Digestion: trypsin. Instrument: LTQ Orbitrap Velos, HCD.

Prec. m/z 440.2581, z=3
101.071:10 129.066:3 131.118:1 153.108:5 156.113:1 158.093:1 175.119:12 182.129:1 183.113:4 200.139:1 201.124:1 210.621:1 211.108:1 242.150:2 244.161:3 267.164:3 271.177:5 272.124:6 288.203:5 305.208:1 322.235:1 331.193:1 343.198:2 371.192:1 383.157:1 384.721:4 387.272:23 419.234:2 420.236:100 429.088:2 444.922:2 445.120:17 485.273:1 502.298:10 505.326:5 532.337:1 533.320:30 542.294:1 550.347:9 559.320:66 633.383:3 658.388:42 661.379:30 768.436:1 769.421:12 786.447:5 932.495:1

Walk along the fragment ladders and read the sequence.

Precursor m/z 440.2581 at 3+ works out to 1317.752 Da neutral mass.

Reading from the C-terminal end, the y series starts at water plus a proton (19.018):
y1 175.119: +156.101 = R
y2 288.203: +113.084 = L/I
y3 387.272: +99.069 = V
y4 502.298: +115.026 = D
y5 559.320: +57.022 = G
y6 658.388: +99.068 = V
y7 786.447: +128.059 = Q
From the last y ion to the whole peptide (MH+): 532.31 = a mass that would fit D + L/I, or E + V, or M + P, after taking off the terminal +304.21

Series: b; read from: N-terminus; start: a proton (1.007):
b1 420.236: +419.229 = D with the terminal +304.21
b2 533.320: +113.084 = L/I
b3 661.379: +128.059 = Q
b ion 932.495: +271.116 = a mass that would fit D + R
MH+ - H2O - last b ion: 368.25 = a gap of unknown composition

Match: (+304.21)-DIQVGDVIR, calculated mass 1317.756 Da. The ladders do not distinguish L from I.

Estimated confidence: very strong, 99%
Fragment assignments: b1 420.236, y5 559.320, y6 658.388, b3 661.379, b2 533.320, y3 387.272, y7-NH3 769.421, y1 175.119, y4 502.298, imm(Q) 101.071, internal VGD 272.124, y2-NH3 271.177, a2 505.326, y7 786.447, y2 288.203, y7-H2O++ 384.721, a3 633.383, internal IQ 242.150, y5-NH3 542.294, internal VGDV 371.192, b6 932.495, y1-NH3 158.093, y4-NH3 485.273, y7-H2O 768.436, cleaved tag 305.208